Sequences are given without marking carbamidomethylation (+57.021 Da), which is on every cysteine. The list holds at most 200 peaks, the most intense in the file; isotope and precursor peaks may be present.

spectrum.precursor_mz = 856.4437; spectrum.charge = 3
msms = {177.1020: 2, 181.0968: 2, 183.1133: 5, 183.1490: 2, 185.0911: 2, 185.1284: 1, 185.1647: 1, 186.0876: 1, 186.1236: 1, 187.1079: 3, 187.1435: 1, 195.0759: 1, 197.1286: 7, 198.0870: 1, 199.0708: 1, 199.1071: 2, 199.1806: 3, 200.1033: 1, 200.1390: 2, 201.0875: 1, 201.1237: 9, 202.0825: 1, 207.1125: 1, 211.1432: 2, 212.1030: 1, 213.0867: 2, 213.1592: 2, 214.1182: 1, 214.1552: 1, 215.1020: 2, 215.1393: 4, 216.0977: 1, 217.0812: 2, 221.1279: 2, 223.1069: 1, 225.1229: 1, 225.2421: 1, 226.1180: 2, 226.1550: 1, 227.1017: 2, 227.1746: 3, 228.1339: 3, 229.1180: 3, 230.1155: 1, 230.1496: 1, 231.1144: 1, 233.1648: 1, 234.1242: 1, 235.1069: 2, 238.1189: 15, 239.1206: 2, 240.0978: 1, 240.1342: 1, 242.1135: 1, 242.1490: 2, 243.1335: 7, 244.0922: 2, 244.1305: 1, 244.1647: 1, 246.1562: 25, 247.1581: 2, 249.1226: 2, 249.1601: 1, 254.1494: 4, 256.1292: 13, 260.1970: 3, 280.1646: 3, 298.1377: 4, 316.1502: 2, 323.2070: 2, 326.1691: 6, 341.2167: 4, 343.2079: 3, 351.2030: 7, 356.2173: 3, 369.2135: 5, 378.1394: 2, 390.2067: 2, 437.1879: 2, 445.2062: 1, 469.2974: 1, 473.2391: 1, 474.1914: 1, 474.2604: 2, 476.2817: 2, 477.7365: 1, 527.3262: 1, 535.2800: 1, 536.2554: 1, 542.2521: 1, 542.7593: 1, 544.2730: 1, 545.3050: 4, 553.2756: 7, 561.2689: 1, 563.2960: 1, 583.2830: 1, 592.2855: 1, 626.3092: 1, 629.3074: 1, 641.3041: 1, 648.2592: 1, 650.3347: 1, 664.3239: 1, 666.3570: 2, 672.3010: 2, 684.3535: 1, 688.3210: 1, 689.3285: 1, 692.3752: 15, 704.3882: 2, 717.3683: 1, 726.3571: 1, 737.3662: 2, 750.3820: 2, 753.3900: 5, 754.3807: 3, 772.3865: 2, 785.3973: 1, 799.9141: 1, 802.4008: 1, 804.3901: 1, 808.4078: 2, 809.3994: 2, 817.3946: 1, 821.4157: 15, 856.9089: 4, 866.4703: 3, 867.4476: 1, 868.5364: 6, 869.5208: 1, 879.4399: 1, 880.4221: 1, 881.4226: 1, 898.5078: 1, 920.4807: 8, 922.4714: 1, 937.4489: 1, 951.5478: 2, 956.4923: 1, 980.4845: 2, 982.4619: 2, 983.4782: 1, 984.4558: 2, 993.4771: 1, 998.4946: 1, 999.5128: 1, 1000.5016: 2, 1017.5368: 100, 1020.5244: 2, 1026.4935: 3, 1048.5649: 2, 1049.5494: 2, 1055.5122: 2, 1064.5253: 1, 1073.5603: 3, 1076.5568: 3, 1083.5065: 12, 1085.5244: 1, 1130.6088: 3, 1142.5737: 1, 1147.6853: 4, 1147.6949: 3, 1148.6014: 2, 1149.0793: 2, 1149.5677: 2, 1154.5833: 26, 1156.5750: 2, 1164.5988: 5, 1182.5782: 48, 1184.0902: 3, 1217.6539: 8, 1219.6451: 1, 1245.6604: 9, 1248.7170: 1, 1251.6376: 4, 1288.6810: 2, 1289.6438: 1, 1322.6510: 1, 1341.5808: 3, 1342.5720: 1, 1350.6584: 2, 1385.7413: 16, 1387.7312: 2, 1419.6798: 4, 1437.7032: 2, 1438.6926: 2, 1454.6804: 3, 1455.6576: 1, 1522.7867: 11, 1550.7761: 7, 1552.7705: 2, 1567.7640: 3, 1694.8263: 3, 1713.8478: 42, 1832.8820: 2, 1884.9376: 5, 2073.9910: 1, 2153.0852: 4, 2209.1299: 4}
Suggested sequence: unassigned
Precursor neutral mass: 2566.309 Da

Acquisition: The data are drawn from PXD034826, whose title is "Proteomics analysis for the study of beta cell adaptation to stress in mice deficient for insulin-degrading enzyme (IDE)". The sample is from Mus musculus. Conditions of this sample: strain: NOD; material: pancreatic islets. Proteins were subjected to digestion with trypsin. Measurements were performed with timsTOF as the instrument. The peak lists were processed by MaxQuant, which moves fragments of known charge to their 1+ m/z.